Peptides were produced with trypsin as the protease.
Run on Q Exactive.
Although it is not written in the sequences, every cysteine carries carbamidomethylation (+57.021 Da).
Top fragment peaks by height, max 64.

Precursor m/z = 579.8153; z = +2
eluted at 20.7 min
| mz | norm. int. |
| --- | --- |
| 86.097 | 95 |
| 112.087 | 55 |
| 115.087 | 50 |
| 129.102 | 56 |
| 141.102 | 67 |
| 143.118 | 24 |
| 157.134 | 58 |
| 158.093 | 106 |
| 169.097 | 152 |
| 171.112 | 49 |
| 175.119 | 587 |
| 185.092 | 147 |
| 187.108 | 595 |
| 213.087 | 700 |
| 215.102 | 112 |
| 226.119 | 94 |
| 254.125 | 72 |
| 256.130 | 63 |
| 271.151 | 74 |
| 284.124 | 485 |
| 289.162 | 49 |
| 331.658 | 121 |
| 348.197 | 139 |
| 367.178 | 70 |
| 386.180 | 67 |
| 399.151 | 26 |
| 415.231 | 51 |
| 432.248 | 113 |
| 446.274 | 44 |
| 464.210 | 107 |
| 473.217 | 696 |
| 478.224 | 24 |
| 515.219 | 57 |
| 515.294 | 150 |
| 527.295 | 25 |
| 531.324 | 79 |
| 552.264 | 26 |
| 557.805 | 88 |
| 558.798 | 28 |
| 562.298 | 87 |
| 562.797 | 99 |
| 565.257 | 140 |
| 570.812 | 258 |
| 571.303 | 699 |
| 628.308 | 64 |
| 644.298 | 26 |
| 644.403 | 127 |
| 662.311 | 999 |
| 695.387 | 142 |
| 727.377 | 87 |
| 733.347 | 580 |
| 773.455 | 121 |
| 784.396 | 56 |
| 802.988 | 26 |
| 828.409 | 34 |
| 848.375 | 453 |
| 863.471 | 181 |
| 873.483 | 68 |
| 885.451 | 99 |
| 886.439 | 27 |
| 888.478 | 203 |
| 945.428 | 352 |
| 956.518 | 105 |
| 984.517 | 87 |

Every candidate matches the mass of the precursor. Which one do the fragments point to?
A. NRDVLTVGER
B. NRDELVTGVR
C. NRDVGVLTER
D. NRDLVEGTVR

Choice B, NRDELVTGVR. b and y ion matches: 6 for A, 14 for B, 6 for C and 10 for D.

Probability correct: 99%
Assignments:
| m/z | ion |
|---|---|
| 86.097 | imm(L/I) |
| 112.087 | imm(R-NH3) |
| 158.093 | y1-NH3 |
| 175.119 | y1 |
| 254.125 | b2-NH3 |
| 271.151 | b2 |
| 386.180 | b3 |
| 415.231 | y4-NH3 |
| 432.248 | y4 |
| 515.219 | b4 |
| 531.324 | y5 |
| 570.812 | precursor-H2O++ |
| 571.303 | precursor-NH3++ |
| 628.308 | b5 |
| 644.403 | y6 |
| 727.377 | b6 |
| 773.455 | y7 |
| 828.409 | b7 |
| 885.451 | b8 |
| 888.478 | y8 |
| 956.518 | a9 |
| 984.517 | b9 |
Probably co-isolated: DVPDAPSTSDR, charge 2, m/z 580.26; its peaks: b2 215.102, y4 478.224, y5 565.257, y6 662.311, y7 733.347, y8 848.375, y9 945.428